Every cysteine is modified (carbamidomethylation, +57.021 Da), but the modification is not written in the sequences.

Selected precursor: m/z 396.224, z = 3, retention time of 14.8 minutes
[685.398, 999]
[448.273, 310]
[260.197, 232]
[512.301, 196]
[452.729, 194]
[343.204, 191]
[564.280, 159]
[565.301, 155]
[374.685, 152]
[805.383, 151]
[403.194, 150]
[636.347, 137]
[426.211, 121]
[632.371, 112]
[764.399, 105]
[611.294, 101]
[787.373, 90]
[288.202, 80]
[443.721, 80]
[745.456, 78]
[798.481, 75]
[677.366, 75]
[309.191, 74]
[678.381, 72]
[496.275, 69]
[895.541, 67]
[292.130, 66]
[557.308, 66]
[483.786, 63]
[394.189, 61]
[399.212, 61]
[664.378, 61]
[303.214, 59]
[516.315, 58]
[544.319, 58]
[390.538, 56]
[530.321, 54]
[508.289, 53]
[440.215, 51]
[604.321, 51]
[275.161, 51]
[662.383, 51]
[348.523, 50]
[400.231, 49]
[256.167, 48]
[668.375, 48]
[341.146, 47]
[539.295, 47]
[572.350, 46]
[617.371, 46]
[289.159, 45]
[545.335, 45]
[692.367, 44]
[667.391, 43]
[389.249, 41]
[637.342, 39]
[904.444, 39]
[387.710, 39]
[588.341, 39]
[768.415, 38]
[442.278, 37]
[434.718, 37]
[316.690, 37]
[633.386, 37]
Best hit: YGAPLPGRDIK (almost certain)
Molecular formula: C54H87N15O15
Theoretical neutral mass: 1185.6506 Da
Share of listed intensity explained: 43%
Backbone bonds with an ion: 7 of 10
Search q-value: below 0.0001
Neutral mass: 1185.650 Da
Stretches of unproven order: G7-D9, I10-K11
Assignments:
[685.398, 999] [y6]
[448.273, 310] [y8^2+]
[260.197, 232] [y2]
[512.301, 196] [y10^2+]
[452.729, 194] [unknown]
[343.204, 191] [y6^2+]
[564.280, 159] [unknown]
[565.301, 155] [unknown]
[374.685, 152] [unknown]
[805.383, 151] [unknown]
[403.194, 150] [unknown]
[636.347, 137] [internal-PLPGRD]
[426.211, 121] [internal-PGRD]
[632.371, 112] [unknown]
[764.399, 105] [unknown]
[611.294, 101] [unknown]
[787.373, 90] [unknown]
[288.202, 80] [unknown]
[443.721, 80] [unknown]
[745.456, 78] [unknown]
[798.481, 75] [y7]
[677.366, 75] [unknown]
[309.191, 74] [unknown]
[678.381, 72] [unknown]
[496.275, 69] [unknown]
[895.541, 67] [y8]
[292.130, 66] [b3]
[557.308, 66] [unknown]
[483.786, 63] [y9^2+]
[394.189, 61] [unknown]
[399.212, 61] [unknown]
[664.378, 61] [unknown]
[303.214, 59] [unknown]
[516.315, 58] [unknown]
[544.319, 58] [unknown]
[390.538, 56] [unknown]
[530.321, 54] [unknown]
[508.289, 53] [unknown]
[440.215, 51] [unknown]
[604.321, 51] [unknown]
[275.161, 51] [unknown]
[662.383, 51] [unknown]
[348.523, 50] [unknown]
[400.231, 49] [unknown]
[256.167, 48] [unknown]
[668.375, 48] [y6-NH3]
[341.146, 47] [unknown]
[539.295, 47] [internal-PGRDI]
[572.350, 46] [unknown]
[617.371, 46] [unknown]
[289.159, 45] [unknown]
[545.335, 45] [unknown]
[692.367, 44] [unknown]
[667.391, 43] [y6-H2O]
[389.249, 41] [unknown]
[637.342, 39] [unknown]
[904.444, 39] [unknown]
[387.710, 39] [unknown]
[588.341, 39] [y5]
[768.415, 38] [unknown]
[442.278, 37] [unknown]
[434.718, 37] [unknown]
[316.690, 37] [unknown]
[633.386, 37] [unknown]

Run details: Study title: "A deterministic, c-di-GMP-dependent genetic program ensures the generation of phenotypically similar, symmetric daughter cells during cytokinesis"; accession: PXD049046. Source organism: Myxococcus xanthus. Recorded for this sample: material: cells; treatment: biotin 100 µM and cephalexin 35 µg/ml; time: 4 h; medium: 1% CTT liquid medium; extract: streptavidin enrichment of biotinylated proteins, on-bead tryptic digest. Protease used: trypsin. Note that the data were acquired on Orbitrap Exploris 480 with HCD fragmentation.